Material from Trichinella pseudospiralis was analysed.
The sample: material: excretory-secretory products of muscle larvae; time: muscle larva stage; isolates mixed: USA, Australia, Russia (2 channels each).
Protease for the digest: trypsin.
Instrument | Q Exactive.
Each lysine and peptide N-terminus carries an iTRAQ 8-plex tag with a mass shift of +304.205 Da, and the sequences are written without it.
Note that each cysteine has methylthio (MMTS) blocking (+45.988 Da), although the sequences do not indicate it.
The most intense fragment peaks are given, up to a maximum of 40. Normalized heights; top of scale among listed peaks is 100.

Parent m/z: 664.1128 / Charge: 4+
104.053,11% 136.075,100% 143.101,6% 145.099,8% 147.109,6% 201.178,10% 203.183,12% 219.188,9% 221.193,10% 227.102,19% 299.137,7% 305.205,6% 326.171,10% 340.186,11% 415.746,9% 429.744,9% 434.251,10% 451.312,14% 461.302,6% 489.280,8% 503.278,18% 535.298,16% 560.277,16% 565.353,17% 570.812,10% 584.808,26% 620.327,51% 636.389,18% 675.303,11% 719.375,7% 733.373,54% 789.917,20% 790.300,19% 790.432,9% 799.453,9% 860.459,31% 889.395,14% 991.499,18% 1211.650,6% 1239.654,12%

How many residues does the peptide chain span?
16 residues long.

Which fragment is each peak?
136.075 imm. Y, 227.102 int PE, 340.186 int PEL, 429.744 b4++, 451.312 y1, 503.278 b5++, 565.353 y2, 584.808 b6++, 620.327 b7++, 636.389 y3, 733.373 b9++, 789.917 b10++, 799.453 y4, 1211.650 a7, 1239.654 b7

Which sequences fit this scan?
RHPYFYAPELLYYANK (prob. 99%)